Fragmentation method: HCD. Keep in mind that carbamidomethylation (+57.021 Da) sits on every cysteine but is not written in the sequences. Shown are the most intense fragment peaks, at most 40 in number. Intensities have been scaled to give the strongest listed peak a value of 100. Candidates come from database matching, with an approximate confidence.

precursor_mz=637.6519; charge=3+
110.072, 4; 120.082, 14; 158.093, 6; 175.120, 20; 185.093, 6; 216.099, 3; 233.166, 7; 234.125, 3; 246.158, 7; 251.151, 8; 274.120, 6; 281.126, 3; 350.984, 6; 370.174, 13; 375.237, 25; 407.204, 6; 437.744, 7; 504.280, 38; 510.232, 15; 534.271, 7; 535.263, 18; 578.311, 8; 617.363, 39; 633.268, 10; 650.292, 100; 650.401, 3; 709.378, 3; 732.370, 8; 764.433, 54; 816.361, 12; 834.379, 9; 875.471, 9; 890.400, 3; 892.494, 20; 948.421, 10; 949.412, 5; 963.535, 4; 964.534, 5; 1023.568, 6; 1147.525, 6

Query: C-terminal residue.
Arginine, i.e. R.

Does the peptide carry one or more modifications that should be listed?
No, there is none to report.

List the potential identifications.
{"RSYQDPSNAQFLESIR": "99%"}

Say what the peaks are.
| m/z | ion |
|---|---|
| 650.292 | b(5) |
| 764.433 | y(6) |
| 617.363 | y(5) |
| 504.280 | y(4) |
| 375.237 | y(3) |
| 892.494 | y(7) |
| 175.120 | y(1) |
| 535.263 | b(4) |
| 510.232 | b(9)++ |
| 120.082 | imm F |
| 370.174 | PSNA internal |
| 816.361 | b(7)-H2O |
| 948.421 | b(8) |
| 633.268 | b(5)-NH3 |
| 875.471 | y(7)-NH3 |
| 834.379 | b(7) |
| 437.744 | y(7)-H2O++ |
| 158.093 | y(1)-NH3 |
| 407.204 | b(3) |
| 185.093 | PS internal |
| 1147.525 | b(10) |
| 963.535 | y(8) |